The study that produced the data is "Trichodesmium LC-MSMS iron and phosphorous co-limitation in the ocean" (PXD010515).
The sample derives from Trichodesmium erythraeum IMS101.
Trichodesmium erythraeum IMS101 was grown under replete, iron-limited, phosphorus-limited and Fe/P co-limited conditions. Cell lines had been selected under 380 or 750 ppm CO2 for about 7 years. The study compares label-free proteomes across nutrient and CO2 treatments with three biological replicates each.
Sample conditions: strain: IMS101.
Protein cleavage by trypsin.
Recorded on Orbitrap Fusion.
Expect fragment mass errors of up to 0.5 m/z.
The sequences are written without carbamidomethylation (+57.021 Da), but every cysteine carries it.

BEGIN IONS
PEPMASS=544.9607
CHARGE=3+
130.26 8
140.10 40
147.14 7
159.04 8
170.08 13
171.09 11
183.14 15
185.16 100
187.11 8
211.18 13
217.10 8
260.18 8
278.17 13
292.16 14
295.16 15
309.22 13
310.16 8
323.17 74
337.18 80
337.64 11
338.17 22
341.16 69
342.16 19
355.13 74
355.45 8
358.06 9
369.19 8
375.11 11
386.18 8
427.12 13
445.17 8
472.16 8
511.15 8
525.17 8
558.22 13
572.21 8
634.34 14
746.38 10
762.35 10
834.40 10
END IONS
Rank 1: TDPIMIEAQNFIIK, fairly high, 90%
PTMs: none; Formula: C74H121N17O22S; Calculated monoisotopic mass: 1631.8593 Da; Intensity explained: 19%; Backbone bonds with an ion: 8 of 13; Neutral mass: 1631.860 Da
Explained peaks: 147.14 [y(1)+], 260.18 [y(2)+], 187.11 [y(3)++], 634.34 [y(5)+], 762.35 [y(6)+], 217.10 [b(2)+], 427.12 [b(4)+], 558.22 [b(5)+], 355.13 [y(3)-H2O+]